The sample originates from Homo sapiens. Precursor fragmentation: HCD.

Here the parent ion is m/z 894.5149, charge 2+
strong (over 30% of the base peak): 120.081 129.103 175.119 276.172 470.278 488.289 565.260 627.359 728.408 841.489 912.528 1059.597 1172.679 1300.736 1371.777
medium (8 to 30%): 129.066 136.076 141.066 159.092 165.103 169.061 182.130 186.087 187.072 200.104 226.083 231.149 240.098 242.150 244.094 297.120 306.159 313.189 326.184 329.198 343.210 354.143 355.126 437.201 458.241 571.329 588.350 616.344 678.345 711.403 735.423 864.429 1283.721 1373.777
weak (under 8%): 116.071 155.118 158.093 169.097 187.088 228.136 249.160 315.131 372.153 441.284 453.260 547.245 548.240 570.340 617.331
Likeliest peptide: [+42.0106]-VFKAQLFALTGVQPAR (99%)
PTMs: acetylation on the N-terminus | Theoretical neutral mass: 1787.0094 Da | Precursor error: +3.3 ppm | Matched intensity: 60% | Bond coverage: 11 of 15 | Protein: Ubiquitin carboxyl-terminal hydrolase 14 (USP14, P54578) | Residues: 28-43 | Observed mass: 1787.015 Da | Residues whose order the peaks leave open: V1-K3, V12-Q13, P14-A15
Peaks accounted for: {"175.12": "y1", "343.21": "y3", "570.34": "y5", "627.36": "y6", "728.41": "y7", "841.49": "y8", "912.53": "y9", "1059.60": "y10", "1172.68": "y11", "1300.74": "y12", "1371.78": "y13", "488.29": "b4", "616.34": "b5", "158.09": "y1-NH3", "326.18": "y3-NH3", "453.26": "y4-H2O", "1283.72": "y12-NH3", "470.28": "b4-H2O", "588.35": "a5", "169.10": "int(PA)", "200.10": "int(AQ)", "228.14": "int(VQ)", "242.15": "int(QL)", "276.17": "int(FK)", "313.19": "int(AQL)", "441.28": "int(KAQL)", "120.08": "F immonium"}